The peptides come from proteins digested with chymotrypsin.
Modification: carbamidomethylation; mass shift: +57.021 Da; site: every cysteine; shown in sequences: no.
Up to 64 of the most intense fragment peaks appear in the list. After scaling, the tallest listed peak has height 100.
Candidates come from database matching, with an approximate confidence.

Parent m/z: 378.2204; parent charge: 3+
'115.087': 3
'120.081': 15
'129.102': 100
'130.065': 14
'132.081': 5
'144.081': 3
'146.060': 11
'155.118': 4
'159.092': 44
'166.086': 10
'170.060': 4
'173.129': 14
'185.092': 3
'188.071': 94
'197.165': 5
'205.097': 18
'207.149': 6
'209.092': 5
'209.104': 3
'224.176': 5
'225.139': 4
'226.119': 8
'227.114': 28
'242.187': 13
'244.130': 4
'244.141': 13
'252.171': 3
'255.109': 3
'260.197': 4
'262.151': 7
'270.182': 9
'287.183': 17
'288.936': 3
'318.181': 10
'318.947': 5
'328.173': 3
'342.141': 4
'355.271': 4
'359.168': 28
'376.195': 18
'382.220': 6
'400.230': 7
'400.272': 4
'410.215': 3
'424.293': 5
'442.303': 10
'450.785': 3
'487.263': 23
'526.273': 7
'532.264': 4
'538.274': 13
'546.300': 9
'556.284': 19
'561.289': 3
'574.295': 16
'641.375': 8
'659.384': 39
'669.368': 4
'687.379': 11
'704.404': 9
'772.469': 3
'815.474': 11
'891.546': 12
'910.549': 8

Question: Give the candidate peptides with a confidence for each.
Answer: SRDKSIKLW
Conf.: 0.99

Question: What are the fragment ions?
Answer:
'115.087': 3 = ?
'120.081': 15 = ?
'129.102': 100 = ?
'130.065': 14 = ?
'132.081': 5 = ?
'144.081': 3 = ?
'146.060': 11 = ?
'155.118': 4 = ?
'159.092': 44 = immonium W
'166.086': 10 = ?
'170.060': 4 = ?
'173.129': 14 = ?
'185.092': 3 = ?
'188.071': 94 = ?
'197.165': 5 = ?
'205.097': 18 = y1
'207.149': 6 = ?
'209.092': 5 = ?
'209.104': 3 = ?
'224.176': 5 = ?
'225.139': 4 = ?
'226.119': 8 = ?
'227.114': 28 = b2-17
'242.187': 13 = ?
'244.130': 4 = ?
'244.141': 13 = b2
'252.171': 3 = ?
'255.109': 3 = ?
'260.197': 4 = ?
'262.151': 7 = ?
'270.182': 9 = ?
'287.183': 17 = ?
'288.936': 3 = ?
'318.181': 10 = y2
'318.947': 5 = ?
'328.173': 3 = ?
'342.141': 4 = b3-17
'355.271': 4 = int. IKL
'359.168': 28 = b3
'376.195': 18 = ?
'382.220': 6 = ?
'400.230': 7 = int. RDK
'400.272': 4 = ?
'410.215': 3 = ?
'424.293': 5 = ?
'442.303': 10 = int. SIKL
'450.785': 3 = ?
'487.263': 23 = b4
'526.273': 7 = ?
'532.264': 4 = ?
'538.274': 13 = ?
'546.300': 9 = a5
'556.284': 19 = b5-18
'561.289': 3 = ?
'574.295': 16 = b5
'641.375': 8 = ?
'659.384': 39 = a6
'669.368': 4 = b6-18
'687.379': 11 = b6
'704.404': 9 = ?
'772.469': 3 = ?
'815.474': 11 = b7
'891.546': 12 = ?
'910.549': 8 = b8-18

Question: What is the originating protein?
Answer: Small ribosomal subunit protein RACK1 (rack-1, Q21215), residues 130 to 138.

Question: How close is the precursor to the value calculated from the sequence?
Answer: m/z calculated: 378.2206. Resulting error: -0.6 ppm.